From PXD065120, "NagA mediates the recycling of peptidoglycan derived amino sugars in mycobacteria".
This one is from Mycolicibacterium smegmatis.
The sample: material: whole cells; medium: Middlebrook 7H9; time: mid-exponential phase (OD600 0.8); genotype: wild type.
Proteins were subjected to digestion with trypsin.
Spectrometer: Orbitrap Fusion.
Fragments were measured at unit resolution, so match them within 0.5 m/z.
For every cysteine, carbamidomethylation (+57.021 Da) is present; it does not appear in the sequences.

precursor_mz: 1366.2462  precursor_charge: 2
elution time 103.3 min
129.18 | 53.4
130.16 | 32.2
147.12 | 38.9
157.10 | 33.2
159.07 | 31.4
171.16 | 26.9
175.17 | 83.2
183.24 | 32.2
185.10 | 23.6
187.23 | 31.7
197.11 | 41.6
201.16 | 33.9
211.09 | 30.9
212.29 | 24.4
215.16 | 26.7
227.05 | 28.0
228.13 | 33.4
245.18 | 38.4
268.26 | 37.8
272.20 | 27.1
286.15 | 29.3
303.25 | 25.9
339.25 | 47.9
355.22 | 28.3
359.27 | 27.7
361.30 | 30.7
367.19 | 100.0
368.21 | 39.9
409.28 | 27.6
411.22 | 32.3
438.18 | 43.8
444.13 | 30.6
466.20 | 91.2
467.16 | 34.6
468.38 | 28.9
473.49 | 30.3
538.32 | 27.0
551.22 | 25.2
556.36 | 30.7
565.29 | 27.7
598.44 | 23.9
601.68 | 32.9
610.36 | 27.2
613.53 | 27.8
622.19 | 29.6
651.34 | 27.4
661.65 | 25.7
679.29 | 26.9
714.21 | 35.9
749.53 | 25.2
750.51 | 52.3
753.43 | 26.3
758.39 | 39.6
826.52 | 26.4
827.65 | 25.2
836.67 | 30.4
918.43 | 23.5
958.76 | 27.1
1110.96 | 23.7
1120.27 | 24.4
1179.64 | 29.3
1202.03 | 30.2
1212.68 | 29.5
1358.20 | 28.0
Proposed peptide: VPLGVVGMVYEGRPNVTVDAFGLTLK
Match probability: 90%
Modified residues: none | Chemical formula: C125H203N31O35S | Error: -0.0 ppm | Matched intensity: 23% | Cleavages seen: 9 of 25 | From protein: Gamma-glutamyl phosphate reductase (proA, A0R115) | Residues: 132-157 | Species: Mycolicibacterium smegmatis | Precursor neutral mass: 2730.478 Da | Order not shown by the fragments: V1-P2, L3-G4, V9-D19, A20-L23, T24-L25
Peak annotations: 129.18 is y1-H2O, 147.12 is y1, 197.11 is b2, 361.30 is y3, 367.19 is b4, 466.20 is b5, 467.16 is b5 iso1, 565.29 is b6, 622.19 is b7, 749.53 is y7, 753.43 is b8